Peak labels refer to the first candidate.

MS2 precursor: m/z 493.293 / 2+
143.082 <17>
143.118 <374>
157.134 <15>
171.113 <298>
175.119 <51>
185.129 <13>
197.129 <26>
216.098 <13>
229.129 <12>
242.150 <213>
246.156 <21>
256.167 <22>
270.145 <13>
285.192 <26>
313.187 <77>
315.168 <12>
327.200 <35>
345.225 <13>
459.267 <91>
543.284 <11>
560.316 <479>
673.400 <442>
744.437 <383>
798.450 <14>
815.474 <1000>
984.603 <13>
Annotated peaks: 815.474 y8, 560.316 y5, 673.400 y6, 744.437 y7, 143.118 a2, 171.113 b2, 242.150 b3, 459.267 y4, 313.187 b4, 175.119 y1, 285.192 a4, 256.167 AAI internal, 246.156 y2, 143.082 AA internal, 157.134 AI-28 internal, 798.450 y8-17, 185.129 AI internal, 216.098 TN internal, 345.225 y3, 315.168 TNV internal, 229.129 y2-17, 543.284 y5-17
Putative IDs: {"AVAAITNVAR": "99%"}
Monoisotopic mass: 984.5716 Da; Intensity explained: 98%; Protein's organism: Trichoplusia ni; Observed mass: 984.571 Da

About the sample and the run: The study covers Spodoptera frugiperda and Trichoplusia ni. Recorded for this sample: strain: High Five; material: cells; extract: tryptic peptides, high pH reversed-phase prefractionated; method: MaxQuant Andromeda peak list, HCD FTMS. Protease: trypsin. Note that fragments of known charge are reported as if singly charged.